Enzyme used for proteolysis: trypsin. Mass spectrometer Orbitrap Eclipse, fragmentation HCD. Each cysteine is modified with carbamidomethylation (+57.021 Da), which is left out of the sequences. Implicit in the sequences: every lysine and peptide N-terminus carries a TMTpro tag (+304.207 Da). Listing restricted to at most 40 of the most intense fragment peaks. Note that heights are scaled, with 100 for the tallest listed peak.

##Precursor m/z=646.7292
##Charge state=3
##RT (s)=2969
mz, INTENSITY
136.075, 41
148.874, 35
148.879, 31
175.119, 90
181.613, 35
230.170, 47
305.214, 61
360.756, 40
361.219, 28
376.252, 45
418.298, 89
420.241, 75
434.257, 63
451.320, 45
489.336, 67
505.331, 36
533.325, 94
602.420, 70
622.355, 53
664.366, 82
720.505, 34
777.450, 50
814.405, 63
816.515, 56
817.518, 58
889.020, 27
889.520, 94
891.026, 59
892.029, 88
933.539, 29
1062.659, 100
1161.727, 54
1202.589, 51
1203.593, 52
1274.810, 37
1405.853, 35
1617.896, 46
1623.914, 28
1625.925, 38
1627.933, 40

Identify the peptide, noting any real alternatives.
EVMLVGIGDKIR
Estimated confidence: very strong, 99%
Other candidates: n/a

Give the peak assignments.
y1	175.119
whole tag	305.214
y3^2+	360.756
b1	434.257
a2	505.331
b2	533.325
b3	664.366
y3	720.505
b4	777.450
y4-H2O	817.518
b6	933.539
y7	1062.659
y8	1161.727
y9	1274.810
y10	1405.853

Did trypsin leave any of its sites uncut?
It contains 1, located after K10.

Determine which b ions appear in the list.
b1, b2, b3, b4 and b6.